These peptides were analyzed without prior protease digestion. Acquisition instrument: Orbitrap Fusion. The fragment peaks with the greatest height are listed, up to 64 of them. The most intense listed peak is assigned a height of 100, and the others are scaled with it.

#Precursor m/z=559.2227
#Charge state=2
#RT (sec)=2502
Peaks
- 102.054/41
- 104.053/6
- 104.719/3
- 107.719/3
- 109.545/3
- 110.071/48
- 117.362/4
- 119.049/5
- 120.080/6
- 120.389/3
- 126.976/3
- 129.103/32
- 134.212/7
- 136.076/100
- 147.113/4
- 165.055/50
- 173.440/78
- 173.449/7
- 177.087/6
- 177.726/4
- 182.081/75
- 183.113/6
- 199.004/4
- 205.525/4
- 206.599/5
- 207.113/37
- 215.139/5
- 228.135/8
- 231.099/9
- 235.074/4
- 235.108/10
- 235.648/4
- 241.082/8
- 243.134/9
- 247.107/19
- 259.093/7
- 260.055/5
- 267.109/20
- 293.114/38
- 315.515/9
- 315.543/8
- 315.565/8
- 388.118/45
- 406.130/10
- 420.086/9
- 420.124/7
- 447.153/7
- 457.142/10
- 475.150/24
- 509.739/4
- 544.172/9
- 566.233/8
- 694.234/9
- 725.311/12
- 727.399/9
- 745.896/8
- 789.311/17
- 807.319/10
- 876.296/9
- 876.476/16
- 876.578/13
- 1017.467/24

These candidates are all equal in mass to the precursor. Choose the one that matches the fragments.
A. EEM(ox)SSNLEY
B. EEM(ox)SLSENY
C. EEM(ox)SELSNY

A = EEM(ox)SSNLEY. b and y ion matches: 5 for A, 3 for B and 3 for C.

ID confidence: high
What each peak is:
102.054 → a1
104.053 → immonium M
136.076 → immonium Y
182.081 → y1
215.139 → internal-LE-CO
228.135 → internal-NL
231.099 → a2
235.074 → internal-M(ox)S
241.082 → b2-H2O
243.134 → internal-LE
259.093 → b2
293.114 → y2-H2O
388.118 → b3-H2O
406.130 → b3
475.150 → b4-H2O
694.234 → b6
789.311 → b7-H2O
807.319 → b7